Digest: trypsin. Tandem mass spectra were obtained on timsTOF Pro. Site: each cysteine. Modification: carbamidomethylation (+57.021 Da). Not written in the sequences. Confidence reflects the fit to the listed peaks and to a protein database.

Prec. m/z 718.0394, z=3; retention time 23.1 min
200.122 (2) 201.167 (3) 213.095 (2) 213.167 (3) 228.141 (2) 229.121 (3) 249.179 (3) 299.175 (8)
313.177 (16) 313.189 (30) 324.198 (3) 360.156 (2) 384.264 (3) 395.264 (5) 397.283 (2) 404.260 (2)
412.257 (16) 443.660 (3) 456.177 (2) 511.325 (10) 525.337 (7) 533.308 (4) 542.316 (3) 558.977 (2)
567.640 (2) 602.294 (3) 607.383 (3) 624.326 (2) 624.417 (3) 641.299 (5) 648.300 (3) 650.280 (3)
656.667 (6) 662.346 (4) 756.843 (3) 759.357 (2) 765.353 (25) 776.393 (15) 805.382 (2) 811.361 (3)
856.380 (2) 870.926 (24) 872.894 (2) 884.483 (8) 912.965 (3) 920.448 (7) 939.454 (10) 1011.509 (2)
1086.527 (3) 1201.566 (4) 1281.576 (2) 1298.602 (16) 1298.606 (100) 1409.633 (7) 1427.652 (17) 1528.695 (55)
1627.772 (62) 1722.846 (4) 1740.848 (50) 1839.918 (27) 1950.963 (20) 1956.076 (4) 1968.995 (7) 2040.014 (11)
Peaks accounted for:
  404.260 y3
  533.308 y4
  662.346 y5
  776.393 y6
  939.454 y7
  1086.527 y8
  1201.566 y9
  1298.602 y10
  1427.652 y11
  1528.695 y12
  1627.772 y13
  1740.848 y14
  870.926 y14^2+
  1839.918 y15
  920.448 y15^2+
  656.667 y16^3+
  313.189 b3
  412.257 b4
  525.337 b5
  624.417 b6
  759.357 y6-17
  1281.576 y10-17
  641.299 y10-17^2+
  1409.633 y11-18
  805.382 y13-18^2+
  1722.846 y14-18
  1950.963 y16-17
  1011.509 y17-17^2+
  607.383 b6-17
  384.264 a4
  299.175 AQV internal
  360.156 PDF internal
Top hit: IAQVLVTEPDFYNEETRK (almost certain, 99%)
Mods: none
Chemical formula: C96H150N24O32
Calculated monoisotopic mass: 2151.0848 Da
Share of listed intensity explained: 63%
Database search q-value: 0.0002
Order not fixed by the main ion series: I1-A2, T16-K18